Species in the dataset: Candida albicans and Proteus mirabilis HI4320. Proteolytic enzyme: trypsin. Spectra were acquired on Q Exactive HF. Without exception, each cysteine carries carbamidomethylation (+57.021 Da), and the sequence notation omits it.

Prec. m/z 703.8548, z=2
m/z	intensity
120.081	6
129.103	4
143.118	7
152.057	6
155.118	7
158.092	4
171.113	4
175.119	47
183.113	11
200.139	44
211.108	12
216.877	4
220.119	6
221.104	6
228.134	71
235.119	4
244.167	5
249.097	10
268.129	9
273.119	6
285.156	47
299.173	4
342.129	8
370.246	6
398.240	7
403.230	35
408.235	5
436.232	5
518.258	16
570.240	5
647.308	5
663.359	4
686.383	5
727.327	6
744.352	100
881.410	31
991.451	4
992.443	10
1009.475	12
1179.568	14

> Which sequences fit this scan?
NLGIQHPEDIDR
How sure: very strong

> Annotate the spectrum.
{"int(LG-CO)": 143.118, "y1-NH3": 158.092, "int(LG)": 171.113, "y1": 175.119, "a2": 200.139, "b2-NH3": 211.108, "b2": 228.134, "int(HP)": 235.119, "b3-NH3": 268.129, "y2-NH3": 273.119, "b3": 285.156, "int(GIQ)": 299.173, "int(PED)": 342.129, "a4": 370.246, "b4": 398.240, "y3": 403.230, "int(GIQH)": 436.232, "y4": 518.258, "int(PEDID)": 570.240, "b6": 663.359, "y6-NH3": 727.327, "y6": 744.352, "y7": 881.410, "y8-H2O": 991.451, "y8-NH3": 992.443, "y8": 1009.475, "y10": 1179.568}